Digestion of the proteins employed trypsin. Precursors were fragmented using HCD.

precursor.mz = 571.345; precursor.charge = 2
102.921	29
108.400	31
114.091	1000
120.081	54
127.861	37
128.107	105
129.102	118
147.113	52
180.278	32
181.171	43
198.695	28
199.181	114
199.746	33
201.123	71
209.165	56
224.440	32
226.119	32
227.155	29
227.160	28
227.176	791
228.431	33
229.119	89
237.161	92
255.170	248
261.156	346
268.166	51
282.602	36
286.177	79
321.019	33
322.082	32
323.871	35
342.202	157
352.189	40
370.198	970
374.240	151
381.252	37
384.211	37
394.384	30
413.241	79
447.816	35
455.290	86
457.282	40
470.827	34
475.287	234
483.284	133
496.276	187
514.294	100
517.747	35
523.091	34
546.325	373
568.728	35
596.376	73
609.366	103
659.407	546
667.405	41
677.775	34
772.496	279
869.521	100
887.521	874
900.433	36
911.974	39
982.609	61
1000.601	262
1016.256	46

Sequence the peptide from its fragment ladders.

Neutral mass 1140.675 Da (precursor m/z 571.345, 2+).

Series: y; read from: C-terminus; start: water plus a proton (19.018):
y1 147.113: +128.095 = K
y2 261.156: +114.043 = N
y3 374.240: +113.084 = L/I
y4 475.287: +101.047 = T
y5 546.325: +71.038 = A
y6 659.407: +113.082 = L/I
y7 772.496: +113.089 = L/I
y8 887.521: +115.025 = D
y9 1000.601: +113.080 = L/I
MH+ - last y ion: 141.08 = V with the terminal +42.01

b ions: N-terminus first, starting mass one proton (1.007):
b? 255.170: +254.163 = a stretch that the mass alone does not identify
b? 370.198: +115.028 = D
b? 483.284: +113.086 = L/I
b? 596.376: +113.092 = L/I
b? 667.405: +71.029 = A

Result: [+42.0106]-VLDIIATINK, 1140.675 Da (calculated). Telling L from I takes more than these masses.

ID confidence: 0.99
Peak labels: 114.091 (a1), 370.198 (b3), 887.521 (y8), 227.176 (a2), 659.407 (y6), 546.325 (y5), 261.156 (y2), 772.496 (y7), 1000.601 (y9), 255.170 (b2), 475.287 (y4), 342.202 (a3), 374.240 (y3), 483.284 (b4), 129.102 (y1-H2O), 869.521 (y8-H2O), 237.161 (b2-H2O), 229.119 (internal LD), 455.290 (a4), 413.241 (internal DIIA), 286.177 (internal IAT), 596.376 (b5), 201.123 (internal LD-CO), 982.609 (y9-H2O), 147.113 (y1), 268.166 (internal IAT-H2O), 667.405 (b6), 352.189 (b3-H2O), 457.282 (y4-H2O)